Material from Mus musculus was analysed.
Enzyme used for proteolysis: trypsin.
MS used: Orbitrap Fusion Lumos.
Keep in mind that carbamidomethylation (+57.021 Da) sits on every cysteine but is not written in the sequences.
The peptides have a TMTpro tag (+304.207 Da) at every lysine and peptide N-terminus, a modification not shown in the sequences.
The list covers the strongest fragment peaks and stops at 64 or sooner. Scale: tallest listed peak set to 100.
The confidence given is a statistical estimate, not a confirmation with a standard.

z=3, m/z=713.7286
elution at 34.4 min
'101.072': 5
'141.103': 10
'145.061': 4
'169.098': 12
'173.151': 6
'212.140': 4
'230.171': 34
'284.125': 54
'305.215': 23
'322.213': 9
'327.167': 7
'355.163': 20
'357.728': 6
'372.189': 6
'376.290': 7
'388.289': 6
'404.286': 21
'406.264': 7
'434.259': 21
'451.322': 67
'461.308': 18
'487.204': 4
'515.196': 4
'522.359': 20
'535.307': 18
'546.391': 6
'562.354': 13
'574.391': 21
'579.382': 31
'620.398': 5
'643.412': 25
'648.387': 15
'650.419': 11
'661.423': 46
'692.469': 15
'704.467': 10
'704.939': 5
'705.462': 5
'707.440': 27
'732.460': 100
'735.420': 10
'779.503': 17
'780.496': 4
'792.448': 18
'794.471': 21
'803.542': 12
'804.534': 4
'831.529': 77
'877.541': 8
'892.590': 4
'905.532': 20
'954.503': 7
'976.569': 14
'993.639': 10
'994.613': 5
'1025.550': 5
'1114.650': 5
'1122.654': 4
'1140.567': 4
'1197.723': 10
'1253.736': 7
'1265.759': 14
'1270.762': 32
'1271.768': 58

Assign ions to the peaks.
451.32 (y1 +K) | 579.38 (y2 +Q) | 650.42 (y3 +A) | 707.44 (y4 +G) | 794.47 (y5 +S) | 954.50 (y6 +C) | 1025.55 (y7 +A) | 1140.57 (y8 +D) | 404.29 (b1 +V) | 461.31 (b2 +G) | 574.39 (b3 +L) | 661.42 (b4 +S) | 732.46 (b5 +A) | 831.53 (b6 +V) | 1114.65 (b9 +PAD) | 562.35 (y2-NH3) | 643.41 (b4-H2O) | 376.29 (a1) | 546.39 (a3) | 704.47 (a5) | 141.10 (PA-CO internal) | 145.06 (SG internal) | 169.10 (PA internal) | 284.13 (PAD internal) | 355.16 (PADA internal) | 515.20 (PADAC internal) | 101.07 (immonium Q) | 305.22 (intact tag)

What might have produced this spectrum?
VGLSAVPADACSGAQK - 0.90

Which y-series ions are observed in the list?
y1, y2, y3, y4, y5, y6, y7 and y8.

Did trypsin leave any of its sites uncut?
The peptide contains none.

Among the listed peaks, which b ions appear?
b1, b2, b3, b4, b5, b6 and b9.